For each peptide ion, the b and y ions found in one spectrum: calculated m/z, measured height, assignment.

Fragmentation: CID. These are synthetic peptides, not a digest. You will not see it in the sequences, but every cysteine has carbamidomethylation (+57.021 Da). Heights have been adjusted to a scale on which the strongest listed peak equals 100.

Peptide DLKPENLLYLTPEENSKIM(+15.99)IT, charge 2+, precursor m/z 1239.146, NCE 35
454.266/4(b4) 493.269/3(y4) 583.309/5(b5) 600.337/1(b10++) 621.364/4(y5) 639.816/3(y11++)
696.358/3(y12++) 697.352/4(b6) 708.396/5(y6) 810.436/9(b7) 822.439/7(y7) 834.432/4(y14++)
885.451/1(b15++) 890.974/1(y15++) 923.520/28(b8) 947.995/1(y16++) 951.482/8(y8) 993.015/4(b17++)
1012.516/4(y17++) 1049.557/21(b18++) 1061.043/23(y18++) 1080.524/4(y9) 1086.583/23(b9) 1123.075/29(b19++)
1125.090/20(y19++) 1177.577/100(y10) 1179.617/49(b20++) 1181.632/84(y20++) 1199.667/55(b10) 1278.625/61(y11)
1300.715/60(b11) 1391.709/29(y12) 1526.810/5(b13) 1554.772/39(y13) 1655.853/8(b14) 1667.856/13(y14)
1769.896/4(b15) 1780.940/3(y15) 1856.928/3(b16) 1894.983/4(y16) 1985.023/5(b17)

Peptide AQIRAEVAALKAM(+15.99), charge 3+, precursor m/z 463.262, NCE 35
166.053/8(y1) 183.096/5(y3++) 200.103/8(b2) 235.148/2(b4++) 237.090/6(y2) 239.638/5(y4++)
275.157/6(y5++) 310.675/24(y6++) 313.187/5(b3) 335.188/7(b6++) 360.210/12(y7++) 365.185/19(y3)
384.722/77(b7++) 420.240/100(b8++) 424.731/14(y8++) 455.759/51(b9++) 469.288/7(b4) 478.269/52(y4)
512.301/21(b10++) 538.300/5(y10++) 540.325/4(b5) 549.307/70(y5) 576.348/4(b11++) 594.842/55(y11++)
620.344/36(y6) 658.871/2(y12++) 669.368/14(b6) 719.412/5(y7) 768.436/24(b7) 839.473/5(b8)
910.510/2(b9)

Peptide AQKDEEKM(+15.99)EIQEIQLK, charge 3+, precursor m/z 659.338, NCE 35
200.103/2(b2) 260.197/3(y2) 328.198/1(b3) 388.255/3(y3) 443.225/4(b4) 488.724/2(b8++)
501.340/8(y4) 553.245/6(b9++) 572.267/11(b5) 574.305/5(y9++) 609.787/8(b10++) 630.382/24(y5)
638.352/100(y10++) 673.816/2(b11++) 701.310/5(b6) 702.874/6(y11++) 738.338/6(b12++) 758.441/28(y6)
767.395/8(y12++) 794.880/5(b13++) 824.909/36(y13++) 829.405/8(b7) 858.909/7(b14++) 871.525/10(y7)
888.956/55(y14++) 915.451/7(b15++) 1000.567/6(y8) 1147.603/3(y9)

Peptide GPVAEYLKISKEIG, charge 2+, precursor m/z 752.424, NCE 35
254.150/2(b3) 318.166/1(y3) 325.187/7(b4) 387.740/1(y7++) 444.282/3(y8++) 446.261/7(y4)
454.230/8(b5) 525.813/2(y9++) 529.798/4(b10++) 533.293/10(y5) 590.335/4(y10++) 593.845/5(b11++)
617.293/9(b6) 625.853/13(y11++) 646.377/21(y6) 658.366/86(b12++) 675.387/5(y12++) 714.909/100(b13++)
723.914/10(y13++) 730.377/29(b7) 774.472/16(y7) 858.472/8(b8) 887.556/12(y8) 971.556/26(b9)
1050.619/14(y9) 1058.588/19(b10) 1179.662/5(y10) 1186.683/12(b11) 1250.699/5(y11) 1315.726/2(b12)
1349.767/2(y12)

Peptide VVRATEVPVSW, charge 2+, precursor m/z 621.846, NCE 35
205.097/4(y1) 292.129/18(y2) 355.245/2(b3) 426.282/2(b4) 476.285/3(b9++) 488.250/79(y4)
519.801/14(b10++) 527.330/2(b5) 572.311/1(y10++) 587.319/10(y5) 656.373/11(b6) 716.361/1(y6)
755.441/100(b7) 888.446/2(y8) 951.562/29(b9) 1038.594/15(b10)

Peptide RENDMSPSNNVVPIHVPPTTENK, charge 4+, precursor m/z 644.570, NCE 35
261.156/1(y2) 367.150/5(b6++) 393.703/7(y7++) 400.194/2(b3) 411.559/1(y11+++) 443.237/2(y8++)
444.582/1(y12+++) 459.193/2(b8++) 477.605/1(y13+++) 511.767/2(y9++) 515.221/12(b4) 516.214/8(b9++)
553.634/3(y15+++) 564.270/7(b15+++) 568.309/2(y10++) 573.236/12(b10++) 582.644/2(y16+++) 592.294/2(y5)
597.293/5(b16+++) 614.995/100(y17+++) 616.835/19(y11++) 622.770/65(b11++) 629.644/5(b17+++) 666.370/87(y12++)
672.304/5(b12++) 687.686/2(y19+++) 689.346/2(y6) 715.904/26(y13++) 720.830/2(b13++) 726.028/3(y20+++)
729.360/2(b20+++) 733.293/38(b6) 772.925/13(y14++) 777.372/5(b14++) 786.399/12(y7) 810.389/1(b22+++)
830.346/10(b7) 845.902/2(b15++) 873.463/6(y16++) 885.468/3(y8) 895.436/2(b16++) 917.378/6(b8)
921.989/16(y17++) 965.505/3(y18++) 1031.421/1(b9)

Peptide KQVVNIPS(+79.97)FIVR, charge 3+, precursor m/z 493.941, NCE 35
175.119/2(y1) 274.187/2(y2) 285.174/1(b5++) 341.716/5(b6++) 351.173/7(y5++) 356.229/2(b3)
387.271/2(y3) 390.242/2(b7++) 399.699/100(y6++) 455.298/8(b4) 456.241/5(y7++) 473.742/3(b8++)
513.263/1(y8++) 562.797/2(y9++) 569.341/11(b5) 603.818/2(b10++) 612.331/2(y10++) 653.352/2(b11++)
682.425/46(b6) 701.338/3(y5) 798.391/11(y6)

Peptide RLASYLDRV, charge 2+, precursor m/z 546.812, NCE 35
214.634/4(b4++) 270.192/1(b2) 274.187/55(y2) 341.230/3(b3) 389.214/2(y3) 410.222/2(b7++)
428.262/4(b4) 488.272/41(b8++) 502.298/4(y4) 591.325/11(b5) 665.362/3(y5) 704.409/21(b6)
752.394/5(y6) 819.436/100(b7) 823.431/11(y7) 936.515/14(y8) 975.537/1(b8)

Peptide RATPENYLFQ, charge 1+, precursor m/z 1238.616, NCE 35
407.229/3(y3) 555.289/38(b5) 669.331/7(b6) 684.335/1(y5) 832.395/6(b7) 910.430/11(y7)
945.479/17(b8) 1011.478/9(y8) 1082.515/1(y9) 1092.547/100(b9)

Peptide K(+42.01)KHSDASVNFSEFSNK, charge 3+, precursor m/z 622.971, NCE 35
261.156/4(y2) 262.153/5(b4++) 299.208/3(b2) 312.653/2(y5++) 319.666/5(b5++) 348.188/13(y3)
355.185/9(b6++) 356.169/2(y6++) 398.701/11(b7++) 429.703/6(y7++) 436.267/2(b3) 448.235/71(b8++)
486.725/14(y8++) 495.256/25(y4) 505.257/50(b9++) 523.299/5(b4) 536.259/7(y9++) 578.791/91(b10++)
579.775/6(y10++) 615.293/3(y11++) 624.299/1(y5) 638.326/6(b5) 672.807/2(y12++) 686.828/13(b12++)
709.363/10(b6) 711.331/100(y6) 716.323/1(y13++) 760.362/19(b13++) 784.852/6(y14++) 796.395/16(b7)
803.878/16(b14++) 848.900/2(y15++) 858.399/58(y7) 860.900/10(b15++) 895.463/24(b8) 972.442/80(y8)
1009.506/6(b9) 1071.510/5(y9) 1158.543/3(y10)

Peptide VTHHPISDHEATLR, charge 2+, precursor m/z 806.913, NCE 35
338.182/5(b3) 460.288/3(y4) 475.241/17(b4) 569.796/4(y10++) 589.330/1(y5) 638.326/12(y11++)
685.378/2(b6) 706.855/15(y12++) 719.857/1(b13++) 726.389/22(y6) 757.379/4(y13++) 772.410/1(b7)
841.416/3(y7) 887.437/12(b8) 928.448/5(y8) 1041.532/3(y9) 1138.585/100(y10) 1153.538/3(b10)
1224.576/1(b11) 1275.644/12(y11)

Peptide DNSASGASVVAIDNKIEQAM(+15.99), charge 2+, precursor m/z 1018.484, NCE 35
365.149/7(y3) 494.192/7(y4) 532.200/1(b6) 603.237/5(b7) 607.276/7(y5) 624.319/1(y11++)
690.269/3(b8) 717.369/1(y13++) 735.371/10(y6) 752.887/7(y14++) 771.892/12(b16++) 781.398/3(y15++)
789.337/8(b9) 824.914/8(y16++) 836.413/6(b17++) 849.413/24(y7) 860.433/6(y17++) 888.406/19(b10)
900.442/20(b18++) 903.949/6(y18++) 935.961/81(b19++) 959.443/16(b11) 960.970/15(y19++) 964.440/100(y8)
1072.527/26(b12) 1077.525/42(y9) 1148.562/93(y10) 1187.554/7(b13) 1247.630/62(y11) 1301.597/3(b14)
1346.698/12(y12) 1429.692/8(b15) 1433.730/20(y13) 1504.768/3(y14) 1542.776/31(b16) 1561.789/6(y15)
1648.821/3(y16) 1671.818/26(b17) 1799.877/20(b18) 1870.914/2(b19)